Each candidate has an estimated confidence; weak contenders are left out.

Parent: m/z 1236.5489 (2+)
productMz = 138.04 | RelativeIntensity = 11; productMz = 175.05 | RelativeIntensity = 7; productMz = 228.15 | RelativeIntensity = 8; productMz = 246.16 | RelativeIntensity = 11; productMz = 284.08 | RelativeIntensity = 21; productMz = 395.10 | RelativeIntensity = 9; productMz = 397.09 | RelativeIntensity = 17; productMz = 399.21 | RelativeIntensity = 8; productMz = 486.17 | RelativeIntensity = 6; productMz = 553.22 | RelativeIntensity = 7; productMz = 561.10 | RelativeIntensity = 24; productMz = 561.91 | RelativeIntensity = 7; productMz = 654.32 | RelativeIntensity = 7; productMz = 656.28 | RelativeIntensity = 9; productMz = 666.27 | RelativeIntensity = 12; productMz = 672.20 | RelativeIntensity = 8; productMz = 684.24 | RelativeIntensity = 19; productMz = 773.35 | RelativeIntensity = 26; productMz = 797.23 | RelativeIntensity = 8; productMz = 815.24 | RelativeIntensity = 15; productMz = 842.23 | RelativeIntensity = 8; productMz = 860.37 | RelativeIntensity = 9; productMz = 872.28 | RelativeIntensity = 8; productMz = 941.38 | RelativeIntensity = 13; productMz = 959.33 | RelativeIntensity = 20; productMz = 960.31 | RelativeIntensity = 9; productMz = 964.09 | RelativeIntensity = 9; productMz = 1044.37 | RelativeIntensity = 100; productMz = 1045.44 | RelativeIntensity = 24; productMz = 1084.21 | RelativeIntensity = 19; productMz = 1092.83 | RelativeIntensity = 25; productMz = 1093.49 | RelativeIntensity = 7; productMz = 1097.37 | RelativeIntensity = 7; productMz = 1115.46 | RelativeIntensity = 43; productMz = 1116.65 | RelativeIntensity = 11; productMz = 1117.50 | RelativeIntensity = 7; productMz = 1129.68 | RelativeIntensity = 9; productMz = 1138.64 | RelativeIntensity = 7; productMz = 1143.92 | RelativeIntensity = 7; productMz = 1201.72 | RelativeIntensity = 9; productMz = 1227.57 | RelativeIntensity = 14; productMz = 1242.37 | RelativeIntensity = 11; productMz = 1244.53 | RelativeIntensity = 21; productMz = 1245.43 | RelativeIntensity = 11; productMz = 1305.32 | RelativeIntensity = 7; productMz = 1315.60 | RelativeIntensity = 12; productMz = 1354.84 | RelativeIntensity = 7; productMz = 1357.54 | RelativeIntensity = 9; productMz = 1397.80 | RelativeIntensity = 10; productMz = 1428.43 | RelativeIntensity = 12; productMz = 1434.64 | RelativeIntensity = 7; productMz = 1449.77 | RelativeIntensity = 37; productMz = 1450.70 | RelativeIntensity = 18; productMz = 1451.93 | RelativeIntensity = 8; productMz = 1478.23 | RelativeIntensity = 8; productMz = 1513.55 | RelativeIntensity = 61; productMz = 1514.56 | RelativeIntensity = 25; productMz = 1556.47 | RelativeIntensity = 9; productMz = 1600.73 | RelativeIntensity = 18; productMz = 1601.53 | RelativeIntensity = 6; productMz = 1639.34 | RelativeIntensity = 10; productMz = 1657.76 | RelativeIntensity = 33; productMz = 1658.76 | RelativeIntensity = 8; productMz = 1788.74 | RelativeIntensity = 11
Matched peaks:
- 175.05: y1 +R
- 246.16: y2 +A
- 561.10: y5 +GEE
- 773.35: y7 +PD
- 860.37: y8 +S
- 1044.37: y10 +PS
- 1115.46: y11 +A
- 1244.53: y12 +E
- 1315.60: y13 +A
- 1513.55: y15 +PT
- 1600.73: y16 +S
- 1657.76: y17 +G
- 1788.74: y18 +M
- 1092.83: y22++
- 684.24: b7
- 815.24: b8 +M
- 872.28: b9 +G
- 959.33: b10 +S
- 1357.54: b14
- 1428.43: b15 +A
- 228.15: y2-H2O
- 486.17: y4-H2O
- 842.23: y8-H2O
- 1097.37: y11-H2O
- 553.22: b6-H2O
- 666.27: b7-H2O
- 797.23: b8-H2O
- 941.38: b10-H2O
- 656.28: a7
- 1227.57: p-H2O++
- 561.91: y5 iso1
- 960.31: b10 iso1
- 1045.44: y10 iso1
- 1116.65: y11 iso1
- 1245.43: y12 iso1
- 1514.56: y15 iso1
- 1658.76: y17 iso1
First choice: SAEPADLMGSPTAEAPSSPDGEEAR
Assignment confidence: confident
Could also be: -
PTMs: none
Precursor error: +3.0 ppm
Explained intensity: 70%
Protein match: Arf-GAP with GTPase, ANK repeat and PH domain-containing protein 1 (Agap1, E9Q3K3)
Species: Mus musculus
Precursor neutral mass: 2471.083 Da
Order not fixed by the main ion series: S1-E3, P4-L7, P11-T12, P16-S17, P19-D20, G21-E23

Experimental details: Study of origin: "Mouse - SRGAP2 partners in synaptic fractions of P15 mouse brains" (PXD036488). Organism(s): Mus musculus. Recorded for this sample: strain: Swiss; material: brain synaptic membrane fraction; time: postnatal day 15; extract: co-immunoprecipitation, on-bead tryptic digest. Enzymatic digestion was performed using trypsin. MS instrument: Orbitrap Fusion | fragmentation: HCD. Fragments were measured at unit resolution, so match them within 0.5 m/z.